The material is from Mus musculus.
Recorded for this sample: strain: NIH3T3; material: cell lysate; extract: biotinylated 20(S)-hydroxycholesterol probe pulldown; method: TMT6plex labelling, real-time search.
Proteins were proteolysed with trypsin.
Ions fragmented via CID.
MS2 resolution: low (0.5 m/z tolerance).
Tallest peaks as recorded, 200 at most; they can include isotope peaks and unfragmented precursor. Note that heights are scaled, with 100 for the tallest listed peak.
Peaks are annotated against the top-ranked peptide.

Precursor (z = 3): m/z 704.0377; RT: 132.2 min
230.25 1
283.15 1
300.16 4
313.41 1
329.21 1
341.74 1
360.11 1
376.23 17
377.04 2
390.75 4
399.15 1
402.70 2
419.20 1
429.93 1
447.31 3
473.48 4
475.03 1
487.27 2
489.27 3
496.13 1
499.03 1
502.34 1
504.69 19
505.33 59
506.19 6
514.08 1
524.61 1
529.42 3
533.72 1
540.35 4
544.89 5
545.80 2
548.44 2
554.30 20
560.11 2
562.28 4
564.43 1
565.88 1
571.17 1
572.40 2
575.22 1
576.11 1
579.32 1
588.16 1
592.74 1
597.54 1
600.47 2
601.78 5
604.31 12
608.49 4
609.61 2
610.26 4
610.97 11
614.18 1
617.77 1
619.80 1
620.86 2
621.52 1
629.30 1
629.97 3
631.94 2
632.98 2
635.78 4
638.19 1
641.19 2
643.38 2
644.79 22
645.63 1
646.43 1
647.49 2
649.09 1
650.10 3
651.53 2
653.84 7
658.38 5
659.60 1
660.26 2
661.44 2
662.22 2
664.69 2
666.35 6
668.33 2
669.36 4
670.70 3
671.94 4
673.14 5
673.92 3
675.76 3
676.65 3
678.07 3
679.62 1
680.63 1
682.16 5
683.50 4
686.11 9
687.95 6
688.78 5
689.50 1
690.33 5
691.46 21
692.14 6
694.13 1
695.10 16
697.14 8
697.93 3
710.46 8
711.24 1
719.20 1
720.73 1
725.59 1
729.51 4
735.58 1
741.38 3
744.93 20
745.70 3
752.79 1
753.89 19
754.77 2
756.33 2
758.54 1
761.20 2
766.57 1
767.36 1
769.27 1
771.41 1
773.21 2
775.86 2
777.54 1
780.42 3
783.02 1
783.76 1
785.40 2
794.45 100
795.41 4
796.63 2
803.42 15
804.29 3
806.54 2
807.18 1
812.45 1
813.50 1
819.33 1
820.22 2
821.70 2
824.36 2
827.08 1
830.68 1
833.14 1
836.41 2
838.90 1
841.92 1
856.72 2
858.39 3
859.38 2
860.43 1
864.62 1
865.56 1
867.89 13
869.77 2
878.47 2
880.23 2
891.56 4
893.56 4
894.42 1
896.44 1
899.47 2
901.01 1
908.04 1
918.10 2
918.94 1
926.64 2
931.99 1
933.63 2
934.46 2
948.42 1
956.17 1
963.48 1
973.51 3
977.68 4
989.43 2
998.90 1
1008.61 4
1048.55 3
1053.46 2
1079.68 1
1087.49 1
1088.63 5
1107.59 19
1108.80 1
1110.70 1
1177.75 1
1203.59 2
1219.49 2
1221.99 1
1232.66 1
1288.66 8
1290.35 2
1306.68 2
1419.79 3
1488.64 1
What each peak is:
mz,ion
376.23,y1
377.04,y1 isotope
505.33,y2
506.19,y2 isotope
529.42,b3
604.31,y3
644.79,b10-H2O++
691.46,y4 or y10++
729.51,b5
744.93,b12-H2O++
753.89,b12++
794.45,b13-H2O++
803.42,b13++
858.39,b6
859.38,b6 isotope
867.89,b14++
891.56,y6
973.51,b7
1088.63,b8
1288.66,b10-H2O
1306.68,b10
1419.79,b11
Call: (+229.16)-ALDTVEDDMSISVEK(+229.16)
Est. probability: 0.99
Modifications: a TMT 6/10/11-plex tag on the N-terminus and a TMT 6/10/11-plex tag on K15; Chemical formula: C84[13C]8H154N18[15N]2O33S; Precursor error: -0.2 ppm; Explained intensity: 43%; Cleavages seen: 11 of 14; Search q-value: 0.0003; Measured neutral mass: 2109.091 Da; Order not shown by the fragments: A1-D3, T4-V5